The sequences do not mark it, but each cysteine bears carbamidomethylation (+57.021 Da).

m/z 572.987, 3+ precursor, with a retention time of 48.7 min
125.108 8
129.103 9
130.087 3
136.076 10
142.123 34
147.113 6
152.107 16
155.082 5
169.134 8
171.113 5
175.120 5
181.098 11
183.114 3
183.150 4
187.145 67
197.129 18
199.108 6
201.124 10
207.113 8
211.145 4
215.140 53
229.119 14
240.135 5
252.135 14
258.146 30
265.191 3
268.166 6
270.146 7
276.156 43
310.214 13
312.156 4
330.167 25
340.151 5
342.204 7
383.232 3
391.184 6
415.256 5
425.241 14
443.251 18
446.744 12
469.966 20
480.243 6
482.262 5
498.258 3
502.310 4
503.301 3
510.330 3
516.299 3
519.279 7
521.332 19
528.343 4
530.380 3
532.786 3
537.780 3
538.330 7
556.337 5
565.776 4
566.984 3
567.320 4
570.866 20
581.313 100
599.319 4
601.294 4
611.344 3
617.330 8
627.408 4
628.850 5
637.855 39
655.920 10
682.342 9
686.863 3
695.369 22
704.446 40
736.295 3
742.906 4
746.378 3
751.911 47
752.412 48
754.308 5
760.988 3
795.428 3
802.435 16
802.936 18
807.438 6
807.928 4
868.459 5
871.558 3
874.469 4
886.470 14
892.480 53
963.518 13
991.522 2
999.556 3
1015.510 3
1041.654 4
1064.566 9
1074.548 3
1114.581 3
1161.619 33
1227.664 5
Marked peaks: 147.113 (y(1)) | 276.156 (y(2)) | 391.184 (y(3)) | 519.279 (y(4)) | 682.342 (y(5)) | 795.428 (y(6)) | 892.480 (y(7)) | 446.744 (y(7)^2+) | 963.518 (y(8)) | 482.262 (y(8)^2+) | 1064.566 (y(9)) | 532.786 (y(9)^2+) | 1161.619 (y(10)) | 581.313 (y(10)^2+) | 637.855 (y(11)^2+) | 695.369 (y(12)^2+) | 751.911 (y(13)^2+) | 802.435 (y(14)^2+) | 215.140 (b(2)) | 443.251 (b(4)) | 556.337 (b(5)) | 129.103 (y(1)-H2O) | 130.087 (y(1)-NH3) | 258.146 (y(2)-H2O) | 874.469 (y(7)-H2O) | 628.850 (y(11)-H2O^2+) | 742.906 (y(13)-H2O^2+) | 197.129 (b(2)-H2O) | 310.214 (b(3)-H2O) | 425.241 (b(4)-H2O) | 538.330 (b(5)-H2O) | 187.145 (a(2)) | 415.256 (a(4)) | 528.343 (a(5)) | 566.984 (parent-H2O^3+) | 171.113 (int. PT-CO) | 181.098 (int. PT-H2O) | 183.150 (int. LP-CO) | 199.108 (int. PT) | 201.124 (int. LD-CO) | 211.145 (int. LP) | 229.119 (int. LD) | 252.135 (int. PTA-H2O) | 270.146 (int. PTA) | 312.156 (int. TLD-H2O) | 330.167 (int. TLD) | 342.204 (int. LDL) | 383.232 (int. LPTA) | 617.330 (int. PLYKD) | 746.378 (int. PLYKDE) | 136.076 (imm(Y)) | 567.320 (parent-H2O^3+ 13C) | 752.412 (y(13)^2+ 13C) | 802.936 (y(14)^2+ 13C)
Sequence: LTLDLPTAPLYKDEK
How sure: 0.99
Competing matches: none
Chemical formula: C79H129N17O25
Matched intensity: 73%
Cleavages seen: 14 of 14
Organism: Homo sapiens
Residues whose order the peaks leave open: none

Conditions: Species of origin: Homo sapiens. Ions fragmented via HCD.